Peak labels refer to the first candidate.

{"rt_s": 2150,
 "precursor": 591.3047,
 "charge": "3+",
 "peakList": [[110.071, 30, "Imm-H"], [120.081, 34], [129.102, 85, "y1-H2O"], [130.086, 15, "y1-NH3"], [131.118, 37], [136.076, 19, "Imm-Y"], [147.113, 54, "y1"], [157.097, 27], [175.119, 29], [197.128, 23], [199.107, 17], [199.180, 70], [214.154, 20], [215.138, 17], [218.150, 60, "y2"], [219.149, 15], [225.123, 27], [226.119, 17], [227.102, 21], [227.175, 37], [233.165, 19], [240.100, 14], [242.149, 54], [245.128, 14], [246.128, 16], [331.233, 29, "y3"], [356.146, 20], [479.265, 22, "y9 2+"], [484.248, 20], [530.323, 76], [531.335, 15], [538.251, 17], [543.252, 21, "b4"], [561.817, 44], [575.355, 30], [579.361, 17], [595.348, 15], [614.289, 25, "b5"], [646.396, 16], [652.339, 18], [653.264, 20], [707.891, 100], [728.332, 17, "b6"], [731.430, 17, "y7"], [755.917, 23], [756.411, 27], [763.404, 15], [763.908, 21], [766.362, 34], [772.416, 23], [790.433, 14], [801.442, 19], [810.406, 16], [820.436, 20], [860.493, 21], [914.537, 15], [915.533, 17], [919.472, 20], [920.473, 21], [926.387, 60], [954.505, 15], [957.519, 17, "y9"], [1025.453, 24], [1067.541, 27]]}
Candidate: HYEIANSPEEAISLAK, 0.90
Modified residues: none; Elemental formula: C78H122N20O27; Calculated mass: 1770.8788 Da; Mass error: +7.6 ppm; Explained intensity: 23%; From protein: 14-3-3 protein sigma (SFN, Q0VC36); Peptide ends: one end was not made by the enzyme; Residues whose order the peaks leave open: H1-I4, P8-E9, E10-S13

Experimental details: The sample was obtained from Bos taurus. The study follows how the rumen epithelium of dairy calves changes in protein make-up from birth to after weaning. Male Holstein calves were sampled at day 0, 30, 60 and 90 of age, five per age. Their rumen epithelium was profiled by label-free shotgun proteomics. Digestion of the proteins employed trypsin. For these measurements the instrument was Q Exactive HF and fragmentation was done by HCD.